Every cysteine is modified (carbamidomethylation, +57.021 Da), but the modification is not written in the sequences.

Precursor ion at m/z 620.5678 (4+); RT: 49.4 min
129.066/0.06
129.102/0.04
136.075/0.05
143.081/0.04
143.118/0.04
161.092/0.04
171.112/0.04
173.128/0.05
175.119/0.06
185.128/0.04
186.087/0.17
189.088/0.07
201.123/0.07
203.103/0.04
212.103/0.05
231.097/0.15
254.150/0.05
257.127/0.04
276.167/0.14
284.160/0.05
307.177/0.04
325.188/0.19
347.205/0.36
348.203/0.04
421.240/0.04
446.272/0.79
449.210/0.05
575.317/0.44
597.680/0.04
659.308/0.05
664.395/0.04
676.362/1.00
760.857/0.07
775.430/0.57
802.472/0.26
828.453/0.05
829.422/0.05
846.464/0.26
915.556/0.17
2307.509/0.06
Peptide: STIM[Oxidation]LYHISDSAGQLAVTEVATR
Certainty: very high
PTMs: oxidation on M4 | Formula: C106H175N29O37S | Theoretical neutral mass: 2478.2424 Da | Mass error: -0.1 ppm | Explained intensity: 81% | Source protein: Advillin (AVIL, O75366) | Protein's organism: Homo sapiens | Measured neutral mass: 2478.242 Da
What each peak is: 175.119 is y1 +R, 276.167 is y2 +T, 347.205 is y3 +A, 446.272 is y4 +V, 575.317 is y5 +E, 676.362 is y6 +T, 775.430 is y7 +V, 846.464 is y8 +A, 189.088 is b2 +ST, 449.210 is b4 +IM[Oxidation], 760.857 is b14 2+, 828.453 is y8-H2O, 284.160 is b3-H2O, 659.308 is b12-H2O 2+, 161.092 is a2, 129.066 is internal-AG, 143.118 is internal-AV-CO, 171.112 is internal-AV, 173.128 is internal-IS-CO, 185.128 is internal-LA, 186.087 is internal-GQ, 201.123 is internal-IS, 203.103 is internal-TE-CO, 231.097 is internal-TE, 257.127 is internal-AGQ, 136.075 is Y immonium

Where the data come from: Derived from Homo sapiens. Cleaved with trypsin. For these spectra the fragmentation method was HCD.